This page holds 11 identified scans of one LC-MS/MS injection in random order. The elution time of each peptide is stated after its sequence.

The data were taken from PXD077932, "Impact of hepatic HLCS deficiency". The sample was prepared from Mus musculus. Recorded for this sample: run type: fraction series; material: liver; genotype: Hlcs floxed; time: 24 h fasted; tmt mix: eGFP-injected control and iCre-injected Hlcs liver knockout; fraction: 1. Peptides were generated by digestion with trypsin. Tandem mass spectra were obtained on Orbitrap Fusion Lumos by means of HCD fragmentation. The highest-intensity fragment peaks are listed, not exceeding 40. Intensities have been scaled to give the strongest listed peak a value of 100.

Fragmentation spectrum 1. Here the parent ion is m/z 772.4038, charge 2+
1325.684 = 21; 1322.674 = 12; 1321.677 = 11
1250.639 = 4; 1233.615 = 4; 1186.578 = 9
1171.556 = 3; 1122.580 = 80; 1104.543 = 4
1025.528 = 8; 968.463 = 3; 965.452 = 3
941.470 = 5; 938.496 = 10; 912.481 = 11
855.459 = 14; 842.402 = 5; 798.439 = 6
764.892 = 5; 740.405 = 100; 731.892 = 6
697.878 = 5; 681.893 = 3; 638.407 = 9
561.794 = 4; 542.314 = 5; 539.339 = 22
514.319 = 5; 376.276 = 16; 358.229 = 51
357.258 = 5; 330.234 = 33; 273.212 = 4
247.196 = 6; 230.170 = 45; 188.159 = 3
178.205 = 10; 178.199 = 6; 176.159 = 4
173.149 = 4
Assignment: (+229.16)-QPSM(+15.99)GC(+57.02)VYK(+229.16) 99%
Fragment matches: tag ion (230.17), a1 (330.23), b1 (358.23), y1 (376.28), a3 (514.32), y2 (539.34), b3 (542.31), y3 (638.41), precursor-CH4SO^2 (740.41), y4 (798.44), b6-CH4SO (842.40), y5 (855.46), y6-CH4SO (938.50), b7-CH4SO (941.47), y7-CH4SO (1025.53), y8-CH4SO (1122.58), y8 (1186.58)
RT: 12.4 min

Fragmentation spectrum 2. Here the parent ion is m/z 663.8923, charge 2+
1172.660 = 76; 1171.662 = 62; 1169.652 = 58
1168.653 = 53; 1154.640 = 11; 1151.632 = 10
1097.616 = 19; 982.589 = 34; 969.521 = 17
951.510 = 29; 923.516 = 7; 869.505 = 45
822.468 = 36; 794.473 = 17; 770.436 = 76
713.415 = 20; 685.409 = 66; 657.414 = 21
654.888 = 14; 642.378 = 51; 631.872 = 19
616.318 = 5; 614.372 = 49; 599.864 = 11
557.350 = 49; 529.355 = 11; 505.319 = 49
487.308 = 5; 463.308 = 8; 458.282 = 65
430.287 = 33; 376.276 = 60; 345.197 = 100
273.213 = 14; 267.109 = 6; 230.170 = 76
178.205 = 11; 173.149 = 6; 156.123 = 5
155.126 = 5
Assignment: (+229.16)-DIVGAHEK(+229.16) 99%
Fragment matches: tag ion (230.17), internal HE (267.11), b1 (345.20), y1 (376.28), a2 (430.29), b2 (458.28), y2-H2O (487.31), y2 (505.32), a3 (529.36), b3 (557.35), b4 (614.37), y3 (642.38), precursor-H2O^2 (654.89), a5 (657.41), b5 (685.41), y4 (713.42), y5 (770.44), a6 (794.47), b6 (822.47), y6 (869.51), a7 (923.52), b7 (951.51), y7 (982.59)
RT: 11.3 min

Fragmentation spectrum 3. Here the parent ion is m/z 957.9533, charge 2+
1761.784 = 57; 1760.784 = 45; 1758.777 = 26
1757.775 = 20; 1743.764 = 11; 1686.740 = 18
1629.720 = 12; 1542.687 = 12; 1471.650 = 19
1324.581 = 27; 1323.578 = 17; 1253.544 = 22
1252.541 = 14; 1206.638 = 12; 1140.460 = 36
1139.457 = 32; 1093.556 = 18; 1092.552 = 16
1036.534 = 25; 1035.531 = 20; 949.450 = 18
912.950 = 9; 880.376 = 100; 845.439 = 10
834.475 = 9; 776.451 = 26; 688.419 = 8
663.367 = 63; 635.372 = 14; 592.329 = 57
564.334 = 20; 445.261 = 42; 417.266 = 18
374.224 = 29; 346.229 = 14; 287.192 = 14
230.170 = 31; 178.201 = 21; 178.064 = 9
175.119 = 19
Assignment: (+229.16)-GSAFAIGSDGLC(+57.02)C(+57.02)QSR 99%
Fragment matches: y1 (175.12), tag ion (230.17), b1 (287.19), a2 (346.23), b2 (374.22), a3 (417.27), b3 (445.26), a4 (564.33), b4 (592.33), a5 (635.37), b5 (663.37), b6 (776.45), y7 (880.38), b9 (1035.53), b9+i (1036.53), b10 (1092.55), b10+i (1093.56), y10 (1139.46), y10+i (1140.46), y11 (1252.54), y11+i (1253.54), y12 (1323.58), y12+i (1324.58)
RT: 34.1 min

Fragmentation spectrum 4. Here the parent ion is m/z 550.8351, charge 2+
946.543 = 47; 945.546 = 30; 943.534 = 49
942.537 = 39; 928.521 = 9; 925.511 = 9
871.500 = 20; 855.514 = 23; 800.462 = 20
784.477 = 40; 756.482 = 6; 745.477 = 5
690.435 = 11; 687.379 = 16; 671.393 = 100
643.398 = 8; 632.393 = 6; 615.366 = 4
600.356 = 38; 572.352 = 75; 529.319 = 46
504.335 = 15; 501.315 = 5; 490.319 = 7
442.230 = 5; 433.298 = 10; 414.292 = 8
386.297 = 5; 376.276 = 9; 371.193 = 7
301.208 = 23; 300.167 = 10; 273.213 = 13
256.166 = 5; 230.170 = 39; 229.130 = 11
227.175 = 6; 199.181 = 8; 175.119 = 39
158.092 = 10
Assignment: (+229.16)-AIDAALAAR 99%
Fragment matches: y1-NH3 (158.09), y1 (175.12), y2-NH3 (229.13), tag ion (230.17), internal AAL (256.17), a1 (273.21), y3-NH3 (300.17), b1 (301.21), internal IDAA (371.19), a2 (386.30), b2 (414.29), y5 (501.32), b3 (529.32), y6 (572.35), b4 (600.36), a5 (643.40), b5 (671.39), y7 (687.38), a6 (756.48), b6 (784.48), y8 (800.46), b7 (855.51)
RT: 22.6 min

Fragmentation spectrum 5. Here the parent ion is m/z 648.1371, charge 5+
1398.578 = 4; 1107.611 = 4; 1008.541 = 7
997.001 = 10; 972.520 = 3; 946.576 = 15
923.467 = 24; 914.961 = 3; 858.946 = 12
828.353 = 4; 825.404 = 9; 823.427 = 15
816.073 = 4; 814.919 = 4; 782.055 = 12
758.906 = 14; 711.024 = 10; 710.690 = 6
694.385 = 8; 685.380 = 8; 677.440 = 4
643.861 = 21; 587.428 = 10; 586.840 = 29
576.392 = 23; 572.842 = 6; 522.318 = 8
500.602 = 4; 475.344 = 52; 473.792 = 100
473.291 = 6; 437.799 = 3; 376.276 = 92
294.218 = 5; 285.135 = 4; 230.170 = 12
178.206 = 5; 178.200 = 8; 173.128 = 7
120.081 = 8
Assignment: (+229.16)-K(+229.16)PFDPENTEEAEFHVDESTTVK(+229.16) 99%
Fragment matches: immonium F (120.08), tag ion (230.17), internal FH (285.14), b1^2 (294.22), y1 (376.28), b4^2 (473.79), y2 (475.34), b5^2 (522.32), y3 (576.39), b6^2 (586.84), b1 (587.43), b7^2 (643.86), y4 (677.44), b8-H2O^2 (685.38), b8^2 (694.39), b14^3 (710.69), b14^3+i (711.02), b9^2 (758.91), b16^3 (782.06), b10-NH3^2 (814.92), b10^2 (823.43), b11^2 (858.95), b12-NH3^2 (914.96), b12^2 (923.47), b4 (946.58), b13^2 (997.00), y7 (1008.54), y8 (1107.61)
RT: 39.9 min

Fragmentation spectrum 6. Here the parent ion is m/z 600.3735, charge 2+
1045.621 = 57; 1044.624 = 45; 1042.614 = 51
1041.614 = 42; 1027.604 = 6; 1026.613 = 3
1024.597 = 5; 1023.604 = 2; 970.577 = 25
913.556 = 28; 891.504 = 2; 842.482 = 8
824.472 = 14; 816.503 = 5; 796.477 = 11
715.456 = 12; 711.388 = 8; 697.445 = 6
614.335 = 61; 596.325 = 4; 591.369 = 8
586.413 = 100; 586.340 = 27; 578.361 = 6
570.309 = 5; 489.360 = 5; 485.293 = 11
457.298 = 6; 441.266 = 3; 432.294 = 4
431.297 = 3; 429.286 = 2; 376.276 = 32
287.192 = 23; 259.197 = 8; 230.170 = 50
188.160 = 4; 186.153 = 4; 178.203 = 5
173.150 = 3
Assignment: (+229.16)-GPTEPLK(+229.16) 99%
Fragment matches: tag ion (230.17), a1 (259.20), b1 (287.19), y1 (376.28), a3 (457.30), b3 (485.29), y2 (489.36), a4 (586.34), y3 (586.41), precursor-H2O^2 (591.37), b4-H2O (596.33), b4 (614.34), y4-H2O (697.45), b5 (711.39), y4 (715.46), a6 (796.48), y5 (816.50), b6 (824.47), y6 (913.56)
RT: 15.5 min

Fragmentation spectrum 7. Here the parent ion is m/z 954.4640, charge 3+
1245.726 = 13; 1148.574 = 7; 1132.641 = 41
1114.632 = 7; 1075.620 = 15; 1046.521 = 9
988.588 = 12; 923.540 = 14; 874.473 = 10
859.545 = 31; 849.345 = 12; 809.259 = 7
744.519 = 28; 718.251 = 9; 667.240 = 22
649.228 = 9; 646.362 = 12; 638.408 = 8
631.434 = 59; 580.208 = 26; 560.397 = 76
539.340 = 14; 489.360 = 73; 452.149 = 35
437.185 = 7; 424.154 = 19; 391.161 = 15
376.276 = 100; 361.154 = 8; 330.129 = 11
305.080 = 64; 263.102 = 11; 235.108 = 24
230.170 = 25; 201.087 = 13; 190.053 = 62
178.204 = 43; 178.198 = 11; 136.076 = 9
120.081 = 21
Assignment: (+42.01)-M(+15.99)DFQSC(+57.02)LYAIAEELGSEDLAALK(+229.16) 99%
Fragment matches: immonium F (120.08), immonium Y (136.08), b1 (190.05), internal AE (201.09), tag ion (230.17), internal YA (235.11), internal DF (263.10), b2 (305.08), internal AEE (330.13), internal SC(+57.02)L (361.15), y1 (376.28), internal DFQ (391.16), a3 (424.15), internal C(+57.02)LY (437.19), b3 (452.15), y2 (489.36), y3 (560.40), b4 (580.21), y4 (631.43), b5-H2O (649.23), b5 (667.24), y5 (744.52), b6-H2O (809.26), y6 (859.55), y7 (988.59), y8 (1075.62), y9-H2O (1114.63), y9 (1132.64), y10 (1245.73)
RT: 81.8 min

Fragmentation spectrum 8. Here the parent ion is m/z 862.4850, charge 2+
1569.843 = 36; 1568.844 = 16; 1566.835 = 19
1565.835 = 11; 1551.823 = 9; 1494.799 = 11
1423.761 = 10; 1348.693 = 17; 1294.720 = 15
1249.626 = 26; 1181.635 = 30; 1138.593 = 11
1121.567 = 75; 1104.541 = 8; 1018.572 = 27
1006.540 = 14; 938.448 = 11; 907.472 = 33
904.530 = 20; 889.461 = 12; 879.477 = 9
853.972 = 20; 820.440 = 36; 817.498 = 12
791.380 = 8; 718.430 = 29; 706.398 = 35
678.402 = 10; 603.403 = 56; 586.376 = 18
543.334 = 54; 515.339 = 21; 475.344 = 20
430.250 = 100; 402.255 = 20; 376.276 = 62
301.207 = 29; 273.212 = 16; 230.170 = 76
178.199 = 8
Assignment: (+229.16)-AEIYNSVDQVK(+229.16) 99%
Fragment matches: tag ion (230.17), a1 (273.21), b1 (301.21), y1 (376.28), a2 (402.26), b2 (430.25), y2 (475.34), a3 (515.34), b3 (543.33), y3-NH3 (586.38), y3 (603.40), a4 (678.40), b4 (706.40), y4 (718.43), y5 (817.50), b5 (820.44), precursor-NH3^2 (853.97), a6 (879.48), b6-H2O (889.46), y6 (904.53), b6 (907.47), b7 (1006.54), y7 (1018.57), b8-NH3 (1104.54), b8 (1121.57), y8 (1181.64), b9 (1249.63), y9 (1294.72), b10 (1348.69), y10 (1423.76)
RT: 32.2 min

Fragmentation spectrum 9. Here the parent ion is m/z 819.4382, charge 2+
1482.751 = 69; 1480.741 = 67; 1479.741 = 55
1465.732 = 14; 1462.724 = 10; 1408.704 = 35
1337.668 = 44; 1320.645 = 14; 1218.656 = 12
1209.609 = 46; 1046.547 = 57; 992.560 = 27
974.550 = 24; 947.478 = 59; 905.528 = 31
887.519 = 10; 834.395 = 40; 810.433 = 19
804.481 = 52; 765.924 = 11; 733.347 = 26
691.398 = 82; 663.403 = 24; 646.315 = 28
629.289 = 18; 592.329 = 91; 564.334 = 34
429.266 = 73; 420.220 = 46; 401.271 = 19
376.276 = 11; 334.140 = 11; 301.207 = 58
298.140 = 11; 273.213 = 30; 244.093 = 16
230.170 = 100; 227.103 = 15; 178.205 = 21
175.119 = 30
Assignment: (+229.16)-AQYVLTSPEASSR 99%
Fragment matches: y1 (175.12), internal PE (227.10), tag ion (230.17), a1 (273.21), internal PEA (298.14), b1 (301.21), a2 (401.27), y4 (420.22), b2 (429.27), a3 (564.33), b3 (592.33), y6-NH3 (629.29), y6 (646.32), a4 (663.40), b4 (691.40), y7 (733.35), b5 (804.48), precursor-H2O^2 (810.43), y8 (834.40), b6-H2O (887.52), b6 (905.53), y9 (947.48), b7-H2O (974.55), b7 (992.56), y10 (1046.55), y11 (1209.61), b9 (1218.66), y12-NH3 (1320.65), y12 (1337.67)
RT: 22.0 min

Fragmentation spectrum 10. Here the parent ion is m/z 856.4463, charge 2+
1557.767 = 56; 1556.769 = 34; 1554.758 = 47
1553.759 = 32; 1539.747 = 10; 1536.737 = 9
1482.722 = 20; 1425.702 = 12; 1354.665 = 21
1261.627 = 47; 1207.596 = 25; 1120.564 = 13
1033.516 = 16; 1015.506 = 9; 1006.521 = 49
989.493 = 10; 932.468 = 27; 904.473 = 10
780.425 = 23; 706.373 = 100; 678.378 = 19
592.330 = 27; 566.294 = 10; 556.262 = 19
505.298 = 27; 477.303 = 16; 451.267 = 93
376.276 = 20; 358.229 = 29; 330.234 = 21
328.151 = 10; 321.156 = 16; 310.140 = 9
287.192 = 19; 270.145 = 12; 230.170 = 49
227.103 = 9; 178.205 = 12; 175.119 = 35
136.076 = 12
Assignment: (+229.16)-GAFSNPETLDLYR 99%
Fragment matches: immonium Y (136.08), y1 (175.12), internal PE (227.10), tag ion (230.17), b1 (287.19), internal PET-H2O (310.14), y2-NH3 (321.16), internal PET (328.15), a2 (330.23), b2 (358.23), y3 (451.27), a3 (477.30), b3 (505.30), internal PETLD (556.26), y4 (566.29), b4 (592.33), a5 (678.38), b5 (706.37), y6 (780.43), a7 (904.47), b7 (932.47), y8-NH3 (989.49), y8 (1006.52), b8-H2O (1015.51), b8 (1033.52), y9 (1120.56), y10 (1207.60), b10 (1261.63), y11 (1354.67), y12 (1425.70)
RT: 47.0 min

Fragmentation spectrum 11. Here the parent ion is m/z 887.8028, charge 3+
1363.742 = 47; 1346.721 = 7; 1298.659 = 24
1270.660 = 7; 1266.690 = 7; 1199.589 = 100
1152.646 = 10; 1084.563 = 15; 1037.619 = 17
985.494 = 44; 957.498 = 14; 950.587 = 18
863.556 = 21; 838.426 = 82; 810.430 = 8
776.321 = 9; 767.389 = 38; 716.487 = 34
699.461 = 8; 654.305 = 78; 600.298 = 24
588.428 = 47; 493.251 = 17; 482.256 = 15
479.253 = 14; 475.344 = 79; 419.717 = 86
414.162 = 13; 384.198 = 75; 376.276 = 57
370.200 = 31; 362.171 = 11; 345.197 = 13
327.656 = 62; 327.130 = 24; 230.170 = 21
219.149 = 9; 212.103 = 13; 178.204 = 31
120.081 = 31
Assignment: (+229.16)-DHGDLAFVDVPNDSSFQIVK(+229.16) 99%
Fragment matches: immonium F (120.08), internal PN (212.10), tag ion (230.17), internal PND (327.13), b4^2 (327.66), b1 (345.20), internal FVD (362.17), y1 (376.28), b5^2 (384.20), internal PNDS (414.16), b6^2 (419.72), y2 (475.34), b2 (482.26), b7^2 (493.25), y3 (588.43), b9^2 (600.30), b4 (654.31), y4-NH3 (699.46), y4 (716.49), b5 (767.39), a6 (810.43), b6 (838.43), y5 (863.56), y6 (950.59), a7 (957.50), b7 (985.49), y7 (1037.62), b8 (1084.56), y8 (1152.65), b9 (1199.59), y9 (1266.69), a10 (1270.66), b10 (1298.66), y10-NH3 (1346.72), y10 (1363.74)
RT: 54.4 min